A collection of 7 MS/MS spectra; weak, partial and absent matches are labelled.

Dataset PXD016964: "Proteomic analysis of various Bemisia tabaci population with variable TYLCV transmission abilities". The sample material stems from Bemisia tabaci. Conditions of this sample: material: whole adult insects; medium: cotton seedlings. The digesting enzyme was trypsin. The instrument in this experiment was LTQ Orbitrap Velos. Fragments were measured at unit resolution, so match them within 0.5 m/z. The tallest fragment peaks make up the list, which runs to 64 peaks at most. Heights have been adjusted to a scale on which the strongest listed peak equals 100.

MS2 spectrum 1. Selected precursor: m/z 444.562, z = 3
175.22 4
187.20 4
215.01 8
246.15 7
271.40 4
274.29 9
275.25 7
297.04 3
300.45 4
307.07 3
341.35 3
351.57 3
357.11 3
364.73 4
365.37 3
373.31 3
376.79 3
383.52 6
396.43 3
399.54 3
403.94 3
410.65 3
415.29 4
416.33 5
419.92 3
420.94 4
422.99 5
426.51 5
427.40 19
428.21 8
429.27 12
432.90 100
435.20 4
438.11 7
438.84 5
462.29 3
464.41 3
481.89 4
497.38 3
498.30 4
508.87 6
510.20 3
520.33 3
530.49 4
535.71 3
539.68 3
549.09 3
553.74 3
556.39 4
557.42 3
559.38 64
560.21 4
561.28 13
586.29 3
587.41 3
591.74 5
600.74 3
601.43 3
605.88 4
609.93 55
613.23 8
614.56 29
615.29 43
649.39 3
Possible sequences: no peptide assigned
Precursor neutral mass: 1330.664 Da

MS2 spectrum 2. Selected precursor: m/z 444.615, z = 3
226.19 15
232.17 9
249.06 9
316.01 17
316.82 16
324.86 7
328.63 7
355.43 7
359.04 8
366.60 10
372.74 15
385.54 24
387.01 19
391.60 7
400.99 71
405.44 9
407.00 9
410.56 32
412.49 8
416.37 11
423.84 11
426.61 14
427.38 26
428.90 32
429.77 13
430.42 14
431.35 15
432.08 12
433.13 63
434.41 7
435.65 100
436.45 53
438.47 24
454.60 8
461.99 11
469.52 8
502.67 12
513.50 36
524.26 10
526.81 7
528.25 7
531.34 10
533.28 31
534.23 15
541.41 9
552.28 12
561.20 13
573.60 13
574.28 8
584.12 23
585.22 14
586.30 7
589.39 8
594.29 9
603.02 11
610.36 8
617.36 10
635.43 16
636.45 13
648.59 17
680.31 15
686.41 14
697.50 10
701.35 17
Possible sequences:
1) RGPVPQIAKPIR (confidence 0.30)
2) something else (confidence 0.70)
Precursor neutral mass: 1330.823 Da
Fragment matches: y3 at 385.54, b8^2 or b4 at 410.56, y8^2 at 461.99, y4 at 513.50, b6 at 635.43, y6 at 697.50

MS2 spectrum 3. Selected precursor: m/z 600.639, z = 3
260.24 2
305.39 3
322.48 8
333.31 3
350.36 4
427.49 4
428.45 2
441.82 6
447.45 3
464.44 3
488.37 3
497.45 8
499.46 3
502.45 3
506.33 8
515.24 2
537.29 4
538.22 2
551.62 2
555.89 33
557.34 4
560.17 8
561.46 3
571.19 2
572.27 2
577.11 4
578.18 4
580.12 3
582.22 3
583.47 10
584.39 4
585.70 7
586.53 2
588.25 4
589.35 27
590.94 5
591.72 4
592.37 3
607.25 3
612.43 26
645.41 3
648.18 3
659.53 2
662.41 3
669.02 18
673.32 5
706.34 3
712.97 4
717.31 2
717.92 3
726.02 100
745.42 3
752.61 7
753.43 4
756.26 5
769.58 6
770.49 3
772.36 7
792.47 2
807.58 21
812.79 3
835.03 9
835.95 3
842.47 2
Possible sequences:
1) WYNLLVEHQEELAR (confidence 0.98)
Precursor neutral mass: 1798.895 Da
Fragment matches: y4 at 488.37, y8^2 at 506.33, y9^2 at 555.89, b9-H2O^2 at 583.47, y10^2 at 612.43, y11^2 at 669.02, y12^2 at 726.02, y6 at 745.42, y13^2 at 807.58

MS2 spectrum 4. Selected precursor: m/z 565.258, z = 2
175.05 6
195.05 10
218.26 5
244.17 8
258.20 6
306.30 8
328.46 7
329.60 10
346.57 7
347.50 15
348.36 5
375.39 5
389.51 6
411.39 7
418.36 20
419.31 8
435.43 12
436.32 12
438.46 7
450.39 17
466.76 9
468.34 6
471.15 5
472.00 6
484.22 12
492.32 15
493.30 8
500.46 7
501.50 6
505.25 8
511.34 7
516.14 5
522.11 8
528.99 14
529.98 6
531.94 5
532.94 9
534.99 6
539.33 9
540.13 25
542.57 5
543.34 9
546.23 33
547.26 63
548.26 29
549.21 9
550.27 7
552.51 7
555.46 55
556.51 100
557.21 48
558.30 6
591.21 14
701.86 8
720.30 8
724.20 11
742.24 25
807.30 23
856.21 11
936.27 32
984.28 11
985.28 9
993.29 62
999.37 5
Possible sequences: no reliable match
Precursor neutral mass: 1128.501 Da

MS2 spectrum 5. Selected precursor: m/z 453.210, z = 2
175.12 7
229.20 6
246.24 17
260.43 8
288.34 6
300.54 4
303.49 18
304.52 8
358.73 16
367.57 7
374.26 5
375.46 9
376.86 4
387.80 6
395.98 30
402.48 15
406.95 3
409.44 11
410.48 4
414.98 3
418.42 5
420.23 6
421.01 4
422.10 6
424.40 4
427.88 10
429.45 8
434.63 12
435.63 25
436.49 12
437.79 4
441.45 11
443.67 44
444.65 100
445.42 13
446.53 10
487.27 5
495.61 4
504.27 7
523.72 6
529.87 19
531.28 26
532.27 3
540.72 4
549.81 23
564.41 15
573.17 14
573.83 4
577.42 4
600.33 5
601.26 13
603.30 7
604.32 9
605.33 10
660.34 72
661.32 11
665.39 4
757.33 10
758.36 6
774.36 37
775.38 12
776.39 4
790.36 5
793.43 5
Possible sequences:
1) MNEENLR (confidence 0.95)
Precursor neutral mass: 904.405 Da
Fragment matches: y1 at 175.12, b2-NH3 at 229.20, b2 at 246.24, y2 at 288.34, y6^2 at 387.80, precursor-H2O^2 at 444.65, b4 at 504.27, y4 at 531.28, y4 iso1 at 532.27, b5-NH3 at 601.26, y5 at 660.34, y5 iso1 at 661.32, y6-NH3 at 757.33, y6 at 774.36, y6 iso1 at 775.38

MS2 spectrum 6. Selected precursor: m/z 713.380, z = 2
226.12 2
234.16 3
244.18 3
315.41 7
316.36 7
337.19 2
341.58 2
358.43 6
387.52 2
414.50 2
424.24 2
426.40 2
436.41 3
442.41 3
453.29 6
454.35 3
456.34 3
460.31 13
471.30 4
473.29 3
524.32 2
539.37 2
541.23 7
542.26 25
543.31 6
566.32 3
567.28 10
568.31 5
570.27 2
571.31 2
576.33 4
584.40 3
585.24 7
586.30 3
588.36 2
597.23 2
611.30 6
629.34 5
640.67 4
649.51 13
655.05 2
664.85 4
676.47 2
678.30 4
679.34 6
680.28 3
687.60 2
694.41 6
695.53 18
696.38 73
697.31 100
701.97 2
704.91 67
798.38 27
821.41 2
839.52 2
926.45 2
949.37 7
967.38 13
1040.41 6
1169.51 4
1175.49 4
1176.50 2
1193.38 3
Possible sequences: none found
Precursor neutral mass: 1424.745 Da

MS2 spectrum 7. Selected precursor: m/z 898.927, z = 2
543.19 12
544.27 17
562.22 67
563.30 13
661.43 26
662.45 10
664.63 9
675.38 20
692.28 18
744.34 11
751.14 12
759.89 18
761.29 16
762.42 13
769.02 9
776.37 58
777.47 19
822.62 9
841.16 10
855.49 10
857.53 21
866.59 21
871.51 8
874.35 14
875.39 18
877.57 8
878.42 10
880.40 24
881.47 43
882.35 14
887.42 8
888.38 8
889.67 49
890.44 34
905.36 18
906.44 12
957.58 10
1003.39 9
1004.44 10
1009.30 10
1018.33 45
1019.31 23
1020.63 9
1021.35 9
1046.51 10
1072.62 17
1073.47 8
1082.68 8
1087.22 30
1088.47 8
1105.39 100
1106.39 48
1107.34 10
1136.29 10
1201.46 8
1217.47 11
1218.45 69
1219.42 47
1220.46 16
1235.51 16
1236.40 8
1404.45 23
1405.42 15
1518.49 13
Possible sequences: unassigned
Precursor neutral mass: 1795.839 Da